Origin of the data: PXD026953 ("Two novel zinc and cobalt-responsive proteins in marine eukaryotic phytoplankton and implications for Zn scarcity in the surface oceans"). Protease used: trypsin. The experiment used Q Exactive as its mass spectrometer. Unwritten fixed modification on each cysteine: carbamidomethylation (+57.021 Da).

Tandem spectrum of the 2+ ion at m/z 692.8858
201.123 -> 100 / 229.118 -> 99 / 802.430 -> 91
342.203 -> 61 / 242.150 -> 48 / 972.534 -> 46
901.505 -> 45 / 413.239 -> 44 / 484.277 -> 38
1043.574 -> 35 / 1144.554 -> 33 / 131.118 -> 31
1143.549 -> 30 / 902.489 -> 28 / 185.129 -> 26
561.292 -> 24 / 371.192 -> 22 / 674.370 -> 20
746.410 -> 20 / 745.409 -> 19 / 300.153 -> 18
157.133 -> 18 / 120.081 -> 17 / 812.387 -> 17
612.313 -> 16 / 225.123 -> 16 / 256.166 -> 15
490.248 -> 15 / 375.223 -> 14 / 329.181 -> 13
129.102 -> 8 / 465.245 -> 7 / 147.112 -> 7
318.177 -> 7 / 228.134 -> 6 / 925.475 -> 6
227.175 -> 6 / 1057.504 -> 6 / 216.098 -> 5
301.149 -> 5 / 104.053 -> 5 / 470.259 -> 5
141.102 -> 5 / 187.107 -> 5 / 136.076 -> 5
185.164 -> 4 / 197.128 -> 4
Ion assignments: y1 at 147.112, y3 at 375.223, y4 at 490.248, y5 at 561.292, y6 at 674.370, y7 at 745.409, y8 at 802.430, y9 at 901.505, y10 at 972.534, y11 at 1043.574, b2 at 229.118, b3 at 342.203, b4 at 413.239, b5 at 484.277, y1-H2O at 129.102, a2 at 201.123, LA-CO internal at 157.133, LA internal at 185.129, IL internal at 227.175, AVG internal at 228.134, AAV internal at 242.150, LAA internal at 256.166, LAD internal at 300.153, ALAD internal at 371.192
Peptide call: DILAAVGALADVEK
Certainty: confident
Theoretical neutral mass: 1383.7609 Da | Precursor mass error: -2.8 ppm | Intensity explained: 74% | Bonds covered: 11 of 13